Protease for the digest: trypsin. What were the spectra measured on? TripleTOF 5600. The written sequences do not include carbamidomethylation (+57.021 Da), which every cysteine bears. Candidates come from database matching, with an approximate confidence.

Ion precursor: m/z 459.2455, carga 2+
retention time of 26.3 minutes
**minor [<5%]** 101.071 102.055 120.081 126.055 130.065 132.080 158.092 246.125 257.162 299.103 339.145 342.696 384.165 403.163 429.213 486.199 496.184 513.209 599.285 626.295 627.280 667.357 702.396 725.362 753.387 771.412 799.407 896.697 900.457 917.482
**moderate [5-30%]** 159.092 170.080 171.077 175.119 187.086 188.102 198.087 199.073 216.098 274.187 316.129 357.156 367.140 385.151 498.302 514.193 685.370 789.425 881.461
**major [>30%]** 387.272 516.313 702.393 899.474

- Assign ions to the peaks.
  175.119 y1; 274.187 y2; 387.272 y3; 516.313 y4; 702.393 y5; 789.425 y6; 216.098 b2; 158.092 y1-NH3; 257.162 y2-NH3; 498.302 y4-H2O; 685.370 y5-NH3; 342.696 y5-H2O²⁺; 771.412 y6-H2O; 198.087 b2-H2O; 199.073 b2-NH3; 384.165 b3-H2O; 385.151 b3-NH3; 513.209 b4-H2O; 514.193 b4-NH3; 626.295 b5-H2O; 627.280 b5-NH3; 725.362 b6-H2O; 101.071 a1; 188.102 a2; 917.482 p; 316.129 int(WE); 403.163 int(SWE); 429.213 int(WEI); 102.055 E immonium; 159.092 W immonium

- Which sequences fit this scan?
  QSWEIVR (firm, 99%)

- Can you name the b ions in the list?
  b2.

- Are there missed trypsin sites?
  None present.

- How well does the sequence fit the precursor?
  The deviation from the calculated m/z of 459.2456 is -0.2 ppm.

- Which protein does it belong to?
  mannosyl-glycoprotein endo-beta-N-acetylglucosaminidase (E5676_scaffold529G00270, A0A5A7SX49), residues 331 to 337.